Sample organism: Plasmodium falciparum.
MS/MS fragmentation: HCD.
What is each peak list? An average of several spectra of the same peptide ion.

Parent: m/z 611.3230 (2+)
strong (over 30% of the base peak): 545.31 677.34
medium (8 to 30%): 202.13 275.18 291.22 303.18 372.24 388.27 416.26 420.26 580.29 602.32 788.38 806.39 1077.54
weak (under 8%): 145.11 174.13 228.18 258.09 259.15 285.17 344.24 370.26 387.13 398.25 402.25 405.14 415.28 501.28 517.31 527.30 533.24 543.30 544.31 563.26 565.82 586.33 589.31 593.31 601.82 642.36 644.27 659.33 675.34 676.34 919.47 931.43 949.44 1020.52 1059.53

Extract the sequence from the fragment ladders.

For precursor m/z 611.3230 and charge 2+: neutral mass 1220.631 Da.

y ions, from the C-terminus, starting at water plus a proton (19.018):
y1 291.22: +272.20 = K(+144.10)
y2 420.26: +129.04 = E
y ion 580.29: +160.03 = a gap that may be C + G (this step gives no order)
y ion 677.34: +97.05 = P
y ion 806.39: +129.05 = E
y ion 919.47: +113.08 = L/I
y ion 1020.52: +101.05 = T
Last y -> MH+ (whole peptide): 201.12 = G with the terminal +144.10

From the N-terminus, the b series, with one proton (1.007) as its origin:
b1 202.13: +201.12 = G with the terminal +144.10
b2 303.18: +101.05 = T
b3 416.26: +113.08 = L/I
b4 545.31: +129.05 = E
b5 642.36: +97.05 = P
b7 931.43: +289.07 = a gap that may be C + W (this step gives no order)
Between the last b ion and the whole peptide (MH+ - H2O): 272.20 = K(+144.10)

Reading, N- to C-terminus: [iTRAQ4plex]-GTLEP<gap 160.03>EK[iTRAQ4plex] (unresolved stretches are given as masses). L stands for leucine or isoleucine, which have the same mass.

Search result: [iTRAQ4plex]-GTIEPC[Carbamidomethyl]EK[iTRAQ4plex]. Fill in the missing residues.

- C[Carbamidomethyl]: calculated 160.031, observed 160.03
Whole peptide: calculated 1220.631 Da, measured 1220.631.

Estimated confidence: 0.99
Fragment annotation: {"291.22": "y1", "420.26": "y2", "580.29": "y3", "677.34": "y4", "806.39": "y5", "919.47": "y6", "1020.52": "y7", "202.13": "b1", "303.18": "b2", "416.26": "b3", "545.31": "b4", "642.36": "b5", "931.43": "b7", "402.25": "y2-H2O", "563.26": "y3-NH3", "659.33": "y4-H2O", "788.38": "y5-H2O", "285.17": "b2-H2O", "398.25": "b3-H2O", "527.30": "b4-H2O", "174.13": "a1", "275.18": "a2", "388.27": "a3", "517.31": "a4", "602.32": "prec-H2O^2", "258.09": "PC[Carbamidomethyl] internal", "387.13": "EPC[Carbamidomethyl] internal", "145.11": "tag ion"}